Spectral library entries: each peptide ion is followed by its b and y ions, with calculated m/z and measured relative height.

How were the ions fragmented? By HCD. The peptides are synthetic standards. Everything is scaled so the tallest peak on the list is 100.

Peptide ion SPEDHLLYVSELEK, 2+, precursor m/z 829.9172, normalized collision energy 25
147.113	32 y1
185.092	12 b2
276.155	35 y2
314.135	12 b3
389.239	27 y3
429.162	28 b4
518.282	11 y4
566.221	46 b5
571.280	3 b10²⁺
605.314	56 y5
615.840	39 y10²⁺
635.801	19 b11²⁺
673.354	36 y11²⁺
679.305	67 b6
692.343	5 b12²⁺
704.383	33 y6
737.875	43 y12²⁺
756.864	9 b13²⁺
786.401	67 y13²⁺
792.389	57 b7
867.446	73 y7
955.452	39 b8
980.530	100 y8
1054.520	43 b9
1093.614	59 y9
1141.552	10 b10
1230.673	36 y10
1270.595	28 b11
1345.700	23 y11
1383.679	28 b12
1474.742	14 y12
1512.722	34 b13

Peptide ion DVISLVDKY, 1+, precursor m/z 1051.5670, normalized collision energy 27
215.103	27 b2
310.176	37 y2
328.187	45 b3
415.219	100 b4
425.203	42 y3
524.271	46 y4
528.303	71 b5
627.371	49 b6
637.356	24 y5
724.388	49 y6
742.398	14 b7
837.472	17 y7
870.493	8 b8
936.540	8 y8

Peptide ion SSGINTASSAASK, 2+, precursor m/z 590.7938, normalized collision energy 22
147.113	3 y1
175.071	11 b2
232.093	15 b3
234.145	8 y2
305.182	6 y3
345.177	35 b4
376.219	3 y4
418.709	3 y9²⁺
459.220	10 b5
463.251	7 y5
475.251	5 y10²⁺
503.762	15 y11²⁺
547.278	7 y12²⁺
550.283	25 y6
560.267	6 b6
621.320	33 y7
631.305	5 b7
718.337	1 b8
722.368	31 y8
836.411	100 y9
876.406	1 b10
947.443	3 b11
949.495	5 y10
1006.516	18 y11
1034.475	1 b12

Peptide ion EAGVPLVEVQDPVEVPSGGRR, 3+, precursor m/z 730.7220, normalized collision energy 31
175.119	3 y1
201.087	4 b2
258.108	18 b3
315.178	2 y6²⁺
357.177	7 b4
364.712	2 y7²⁺
527.294	23 y10²⁺
629.348	2 y6
648.836	4 y12²⁺
698.371	9 y13²⁺
728.416	2 y7
762.892	14 y14²⁺
812.426	19 y15²⁺
868.968	6 y16²⁺
917.495	100 y17²⁺
995.539	6 y19²⁺
1053.580	13 y10

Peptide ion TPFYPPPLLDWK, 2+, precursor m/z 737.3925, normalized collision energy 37
147.113	10 y1
199.108	53 b2
333.192	39 y2
346.176	93 b3
386.224	3 y6²⁺
434.750	13 y7²⁺
448.219	12 y3
483.276	7 y8²⁺
509.239	13 b4
561.303	12 y4
606.292	2 b5
674.387	3 y5
771.440	38 y6
868.493	96 y7
913.482	1 b8
965.545	100 y8
1128.609	10 y9
1275.677	1 y10

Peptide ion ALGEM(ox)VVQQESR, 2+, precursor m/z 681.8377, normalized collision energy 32
175.119	8 y1
185.128	27 b2
242.150	17 b3
262.151	29 y2
371.193	8 b4
373.693	1 y6²⁺
391.194	20 y3
423.227	1 y7²⁺
496.745	11 y8²⁺
518.228	7 b5
519.252	39 y4
561.266	1 y9²⁺
589.777	3 y10²⁺
617.296	8 b6
646.319	5 y11²⁺
647.311	91 y5
716.365	3 b7
746.379	100 y6
844.423	1 b8
845.448	54 y7
972.482	1 b9
992.483	23 y8
1101.525	1 b10
1121.526	3 y9
1178.547	23 y10
1291.631	1 y11